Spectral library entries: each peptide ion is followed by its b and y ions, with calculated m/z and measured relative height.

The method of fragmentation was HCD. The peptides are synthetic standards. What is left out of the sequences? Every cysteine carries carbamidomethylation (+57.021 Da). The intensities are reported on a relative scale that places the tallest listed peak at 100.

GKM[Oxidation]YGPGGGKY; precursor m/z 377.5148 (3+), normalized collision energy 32
182.081 23 y1
186.124 100 b2
241.124 3 y5++
289.650 37 y6++
310.176 22 y2
333.159 10 b3
367.198 14 y3
424.219 20 y4
481.241 80 y5
496.222 10 b4
553.244 18 b5
578.293 25 y6
635.315 5 y7

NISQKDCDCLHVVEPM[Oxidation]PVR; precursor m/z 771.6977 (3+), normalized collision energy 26
175.119 13 y1
228.134 32 b2
540.287 30 y9++
615.328 46 y5
676.844 31 y11++
686.293 88 b11++
734.358 11 y12++
735.827 67 b12++
744.371 34 y6
785.361 22 b13++
843.439 69 y7
849.882 38 b14++
871.887 40 y14++
935.934 23 y15++
942.508 29 y8
961.404 9 b8
1043.479 100 y17++

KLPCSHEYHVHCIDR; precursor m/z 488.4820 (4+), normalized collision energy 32
175.119 18 y1
242.186 3 b2
290.146 2 y2
350.663 20 y5++
400.198 7 y6++
403.230 6 y3
455.875 2 y10+++
468.727 6 y7++
484.886 1 y11+++
538.230 9 y12+++
550.259 10 y8++
563.261 26 y4
570.581 100 y13+++
576.766 4 b9++
608.275 14 y14+++
614.780 7 y9++
683.309 12 y10++
700.320 25 y5
726.826 25 y11++
799.388 8 y6
806.841 24 y12++
855.367 5 y13++
936.447 3 y7
1099.510 3 y8
1228.553 2 y9

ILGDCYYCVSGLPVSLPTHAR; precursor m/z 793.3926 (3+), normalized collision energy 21
175.119 3 y1
227.175 37 b2
246.156 2 y2
284.197 4 b3
291.161 5 y5++
347.703 2 y6++
391.219 5 y7++
399.224 7 b4
489.280 100 y9++
545.822 5 y10++
559.254 4 b5
574.333 4 y11++
581.315 37 y5
617.849 10 y12++
667.383 3 y13++
694.399 7 y6
722.318 5 b6
747.398 14 y14++
781.432 18 y7
828.930 17 y15++
880.500 5 y8
885.381 7 b7
910.462 11 y16++
977.553 82 y9
990.477 15 y17++
1045.412 6 b8
1047.990 9 y18++
1076.501 94 y19++
1102.529 2 b20++
1133.043 8 y20++
1144.480 6 b9
1231.512 2 b10
1234.690 4 y12
1288.534 25 b11
1401.618 22 b12

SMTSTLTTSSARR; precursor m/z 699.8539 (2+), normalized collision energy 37
175.119 100 y1
219.080 31 b2
320.127 12 b3
389.712 4 y7++
446.254 4 y8++
489.289 3 y4
540.294 7 y10++
590.818 7 y11++
656.338 5 y12++
778.417 12 y7
891.501 4 y8
992.548 4 y9
1079.580 7 y10
1180.628 4 y11

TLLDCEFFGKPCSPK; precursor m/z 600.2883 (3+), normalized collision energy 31
147.113 44 y1
215.139 71 b2
244.166 29 y2
331.198 7 y3
491.228 5 y4
534.271 14 y9++
588.281 40 y5
678.807 38 y11++
716.376 11 y6
736.321 61 y12++
773.397 20 y7
792.863 100 y13++
849.405 9 y14++
920.466 27 y8
1067.534 17 y9

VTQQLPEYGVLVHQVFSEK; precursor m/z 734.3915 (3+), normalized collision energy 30
147.113 4 y1
201.123 8 b2
276.155 1 y2
329.182 3 b3
363.187 5 y3
437.725 3 y7++
457.241 10 b4
510.256 7 y4
543.801 2 y9++
570.325 8 b5
609.324 3 y5
621.846 3 y11++
703.377 12 y12++
737.383 6 y6
767.899 5 y13++
816.425 100 y14++
872.967 22 y15++
874.442 18 y7
936.996 7 y16++
973.510 12 y8
1001.026 2 y17++
1051.549 2 y18++
1086.594 13 y9
1185.663 1 y10
1242.684 6 y11
1405.747 4 y12
1631.843 4 y14

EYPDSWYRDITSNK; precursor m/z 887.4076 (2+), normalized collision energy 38
147.113 92 y1
261.156 100 y2
293.113 23 b2
348.188 75 y3
449.235 53 y4
562.320 25 y5
635.315 41 y10++
677.346 7 y6
741.355 76 y12++
822.886 9 y13++
833.448 22 y7
996.511 39 y8
1182.590 24 y9
1212.496 37 b9
1269.622 67 y10
1384.649 40 y11
1426.627 6 b11
1481.702 75 y12

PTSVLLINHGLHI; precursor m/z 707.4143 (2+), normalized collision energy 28
132.102 38 y1
199.108 31 b2
269.161 27 y2
608.364 80 y11++
641.867 100 b12++
690.368 49 y6
803.452 56 y7
916.536 83 y8
1029.620 69 y9
1145.668 41 b11

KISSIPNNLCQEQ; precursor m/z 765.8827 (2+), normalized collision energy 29
147.076 100 y1
242.186 5 b2
276.119 8 y2
329.218 8 b3
404.178 9 y3
416.250 8 b4
529.334 72 b5
564.208 17 y4
692.848 16 b12++
854.473 11 b8
967.557 15 b9
1002.431 71 y8
1127.588 10 b10
1255.646 8 b11
1384.689 9 b12

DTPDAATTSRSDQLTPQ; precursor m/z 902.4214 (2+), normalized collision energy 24
147.076 10 y1
244.129 100 y2
345.177 14 y3
730.337 5 b14++
794.384 10 y15++
1218.523 4 b12
1346.582 5 b13
1459.666 9 b14
1560.714 59 b15

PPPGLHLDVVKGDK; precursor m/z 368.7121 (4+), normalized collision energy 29
147.113 36 y1
195.113 12 b2
224.132 3 y4++
262.140 16 y2
273.666 3 y5++
300.169 14 b6++
319.161 87 y3
323.200 8 y6++
337.526 5 y9+++
349.187 14 b4
356.711 6 b7++
380.714 3 y7++
394.228 1 y11+++
414.224 100 b8++
426.579 28 y12+++
437.256 11 y8++
447.256 49 y4
458.930 24 y13+++
462.271 20 b5
463.758 9 b9++
505.785 25 y9++
546.325 26 y5
562.327 5 y10++
590.838 18 y11++
599.330 7 b6
639.364 63 y12++
645.393 22 y6
760.420 35 y7
827.441 7 b8
873.504 20 y8
926.509 1 b9
1010.563 5 y9

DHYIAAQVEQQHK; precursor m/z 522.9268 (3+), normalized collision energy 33
147.113 36 y1
253.093 47 b2
270.648 2 y4++
284.172 36 y2
300.642 5 b5++
335.169 7 y5++
336.161 22 b6++
384.704 17 y6++
400.190 8 b7++
412.230 11 y3
416.156 42 b3
448.733 5 y7++
484.251 12 y8++
519.770 20 y9++
529.241 37 b4
540.289 29 y4
576.312 14 y10++
600.278 75 b5
657.844 18 y11++
669.331 100 y5
671.315 65 b6
768.400 73 y6
799.373 40 b7
896.458 10 y7
898.442 8 b8
967.496 11 y8
1027.484 3 b9
1038.533 17 y9

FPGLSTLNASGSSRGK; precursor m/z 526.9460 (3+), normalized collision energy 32
147.113 6 y1
204.134 3 y2
224.137 1 y4++
245.128 15 b2
267.653 5 y5++
296.164 18 y6++
302.150 10 b3
339.680 29 y7++
375.199 17 y8++
415.234 6 b4
432.220 20 y9++
447.267 9 y4
488.762 9 y10++
502.266 3 b5
534.299 20 y5
539.286 10 y11++
582.802 39 y12++
591.321 100 y6
603.314 20 b6
639.344 15 y13++
667.855 80 y14++
678.353 98 y7
716.381 67 y15++
716.398 67 b7
749.390 40 y8
830.441 22 b8
863.433 34 y9
901.478 6 b9
976.517 6 y10
1077.565 4 y11
1164.597 4 y12